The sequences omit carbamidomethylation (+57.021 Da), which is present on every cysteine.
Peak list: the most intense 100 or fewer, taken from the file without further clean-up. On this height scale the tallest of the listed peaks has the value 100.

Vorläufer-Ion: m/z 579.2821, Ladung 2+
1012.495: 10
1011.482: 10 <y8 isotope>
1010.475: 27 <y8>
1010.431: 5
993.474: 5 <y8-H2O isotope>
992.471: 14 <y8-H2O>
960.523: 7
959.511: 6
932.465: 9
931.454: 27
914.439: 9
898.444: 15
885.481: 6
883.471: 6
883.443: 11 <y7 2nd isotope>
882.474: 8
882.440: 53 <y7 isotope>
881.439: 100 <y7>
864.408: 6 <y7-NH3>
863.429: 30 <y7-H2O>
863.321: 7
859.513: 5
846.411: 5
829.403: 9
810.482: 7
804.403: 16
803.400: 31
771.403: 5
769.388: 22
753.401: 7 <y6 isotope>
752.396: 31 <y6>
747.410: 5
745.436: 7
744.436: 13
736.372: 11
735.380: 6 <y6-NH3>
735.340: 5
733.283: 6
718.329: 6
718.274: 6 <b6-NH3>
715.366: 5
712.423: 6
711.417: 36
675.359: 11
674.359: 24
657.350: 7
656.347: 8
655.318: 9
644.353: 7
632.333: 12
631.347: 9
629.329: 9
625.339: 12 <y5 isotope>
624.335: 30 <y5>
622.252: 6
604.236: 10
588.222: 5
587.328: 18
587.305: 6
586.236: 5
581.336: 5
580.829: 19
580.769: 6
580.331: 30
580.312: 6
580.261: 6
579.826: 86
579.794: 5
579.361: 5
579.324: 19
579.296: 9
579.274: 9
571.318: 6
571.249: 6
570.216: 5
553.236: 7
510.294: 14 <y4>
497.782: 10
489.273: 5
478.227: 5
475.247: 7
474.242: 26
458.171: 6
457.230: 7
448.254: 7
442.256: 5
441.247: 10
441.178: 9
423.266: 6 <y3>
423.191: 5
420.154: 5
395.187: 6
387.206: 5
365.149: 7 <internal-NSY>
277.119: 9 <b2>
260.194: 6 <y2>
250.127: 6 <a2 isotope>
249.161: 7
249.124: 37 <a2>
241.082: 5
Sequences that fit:
1) FEEQNSYIK (prob. 0.99)
Elemental formula: C52H76N12O18
Observed mass: 1156.550 Da

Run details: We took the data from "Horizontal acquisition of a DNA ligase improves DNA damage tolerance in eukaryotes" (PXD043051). The sample originates from Adineta vaga. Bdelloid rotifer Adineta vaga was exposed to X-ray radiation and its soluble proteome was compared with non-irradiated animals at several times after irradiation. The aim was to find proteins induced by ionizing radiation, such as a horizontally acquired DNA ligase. Experimental condition: material: whole animal soluble protein extract. Proteolytic enzyme: trypsin. Acquisition was done on timsTOF Pro.